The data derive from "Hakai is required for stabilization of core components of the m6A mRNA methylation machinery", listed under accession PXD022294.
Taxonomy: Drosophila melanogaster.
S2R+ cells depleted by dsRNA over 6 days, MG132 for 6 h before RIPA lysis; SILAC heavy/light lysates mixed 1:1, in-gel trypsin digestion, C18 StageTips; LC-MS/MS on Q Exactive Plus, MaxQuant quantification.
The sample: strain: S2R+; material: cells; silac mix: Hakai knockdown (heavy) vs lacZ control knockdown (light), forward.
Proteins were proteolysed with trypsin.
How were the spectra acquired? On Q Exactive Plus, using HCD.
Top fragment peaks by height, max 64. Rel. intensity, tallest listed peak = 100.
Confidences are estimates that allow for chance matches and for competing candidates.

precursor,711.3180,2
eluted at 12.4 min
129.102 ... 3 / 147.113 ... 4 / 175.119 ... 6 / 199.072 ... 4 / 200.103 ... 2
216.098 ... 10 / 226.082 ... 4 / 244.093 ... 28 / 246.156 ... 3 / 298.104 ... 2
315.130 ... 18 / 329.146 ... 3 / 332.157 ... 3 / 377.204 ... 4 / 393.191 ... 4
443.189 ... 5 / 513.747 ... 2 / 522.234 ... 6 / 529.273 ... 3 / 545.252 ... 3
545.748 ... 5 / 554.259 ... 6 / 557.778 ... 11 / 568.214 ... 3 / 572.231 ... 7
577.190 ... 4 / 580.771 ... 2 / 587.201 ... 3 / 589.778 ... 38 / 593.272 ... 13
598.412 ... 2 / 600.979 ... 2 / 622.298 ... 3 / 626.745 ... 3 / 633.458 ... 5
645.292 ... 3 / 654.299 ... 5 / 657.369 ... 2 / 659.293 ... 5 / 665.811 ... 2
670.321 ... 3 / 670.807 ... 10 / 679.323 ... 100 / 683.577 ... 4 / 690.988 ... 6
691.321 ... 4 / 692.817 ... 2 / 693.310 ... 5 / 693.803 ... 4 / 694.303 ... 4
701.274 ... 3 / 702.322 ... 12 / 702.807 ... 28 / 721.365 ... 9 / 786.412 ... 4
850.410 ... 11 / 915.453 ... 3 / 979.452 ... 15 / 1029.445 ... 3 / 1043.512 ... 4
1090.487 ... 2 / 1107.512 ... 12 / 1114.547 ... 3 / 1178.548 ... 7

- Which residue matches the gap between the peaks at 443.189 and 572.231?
  Gap of 129.042 observed, consistent with residue mass 129.043 for glutamate (E).

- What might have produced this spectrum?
  1. NEAQEEKAEM[Oxidation]AR | highly likely, 90%

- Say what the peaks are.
  y1 175.119, y2 246.156, y3 393.191, y4 522.234, y5 593.272, y6 721.365, y7 850.410, y8 979.452, y9 1107.512, y9++ 554.259, y10 1178.548, y10++ 589.778, y11++ 654.299, b2 244.093, b3 315.130, b4 443.189, b5 572.231, b6 701.274, b9 1029.445, y5-CH4SO 529.273, y6-CH4SO 657.369, y7-CH4SO 786.412, y8-CH4SO 915.453, y9-CH4SO 1043.512, y9-NH3 1090.487, y9-H2O++ 545.252, y9-NH3++ 545.748, y10-CH4SO 1114.547, y10-CH4SO++ 557.778, y10-H2O++ 580.771, y11-CH4SO++ 622.298, y11-H2O++ 645.292, b2-H2O 226.082, b3-NH3 298.104, a2 216.098, prec-CH4SO++ 679.323, prec-H2O++ 702.322, prec-NH3++ 702.807, int AQ 200.103, int EAQ 329.146

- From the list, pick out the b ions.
  b2, b3, b4, b5, b6 and b9.

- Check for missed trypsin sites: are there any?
  The missed-cleavage count is 1, with no cut after K7.

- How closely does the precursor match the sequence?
  The error is -2.7 ppm, given a calculated m/z of 711.3199.

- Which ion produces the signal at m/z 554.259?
  That peak, m/z 554.259, is y9++: the last 9 residues (QEEKAEMAR), charge 2+.